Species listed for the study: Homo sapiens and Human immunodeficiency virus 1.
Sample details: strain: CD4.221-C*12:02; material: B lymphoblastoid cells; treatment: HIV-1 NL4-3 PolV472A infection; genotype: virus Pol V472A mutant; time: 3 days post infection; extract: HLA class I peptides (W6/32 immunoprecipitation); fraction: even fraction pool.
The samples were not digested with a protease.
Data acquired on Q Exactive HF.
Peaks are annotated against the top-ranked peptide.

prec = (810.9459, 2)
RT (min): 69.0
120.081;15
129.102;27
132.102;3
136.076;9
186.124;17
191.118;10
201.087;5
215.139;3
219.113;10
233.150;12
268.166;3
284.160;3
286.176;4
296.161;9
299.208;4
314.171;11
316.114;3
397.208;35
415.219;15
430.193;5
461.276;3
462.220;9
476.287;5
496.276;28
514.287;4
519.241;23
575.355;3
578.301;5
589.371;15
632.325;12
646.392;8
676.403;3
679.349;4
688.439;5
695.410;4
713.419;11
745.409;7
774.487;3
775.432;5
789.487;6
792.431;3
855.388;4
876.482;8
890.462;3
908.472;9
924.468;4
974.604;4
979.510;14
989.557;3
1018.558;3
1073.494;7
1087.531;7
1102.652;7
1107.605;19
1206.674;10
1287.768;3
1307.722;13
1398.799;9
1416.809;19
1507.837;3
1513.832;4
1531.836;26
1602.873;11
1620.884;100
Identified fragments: 462.220 = y4 | 519.241 = y5 +G | 632.325 = y6 +L | 745.409 = y7 +L | 908.472 = y8 +Y | 979.510 = y9 +A | 1107.605 = y10 +K | 1206.674 = y11 +V | 1307.722 = y12 +T | 1507.837 = y14 +SL | 201.087 = b2 +[+42.0106]-AS | 314.171 = b3 +L | 415.219 = b4 +T | 514.287 = b5 +V | 713.419 = b7 +KA | 876.482 = b8 +Y | 1102.652 = b10 +LL | 1287.768 = b12 +GK | 1416.809 = b13 +E | 1531.836 = b14 +D | 316.114 = y3-H2O | 890.462 = y8-H2O | 296.161 = b3-H2O | 397.208 = b4-H2O | 496.276 = b5-H2O | 695.410 = b7-H2O | 1398.799 = b13-H2O | 1513.832 = b14-H2O | 286.176 = a3 | 1620.884 = prec | 186.124 = internal-GK | 215.139 = internal-LT | 299.208 = internal-VKA | 430.193 = internal-GKED | 461.276 = internal-AYLL | 476.287 = internal-KAYL | 136.076 = imm(Y)
Possible sequences:
  [+42.0106]-ASLTVKAYLLGKEDA | 99%
Modified residues: acetylation on the N-terminus; Molecular formula: C73H121N17O24; Monoisotopic mass: 1619.8770 Da; Intensity explained: 72%; Protein's organism: Homo sapiens; Precursor neutral mass: 1619.877 Da; Order taken from the database: none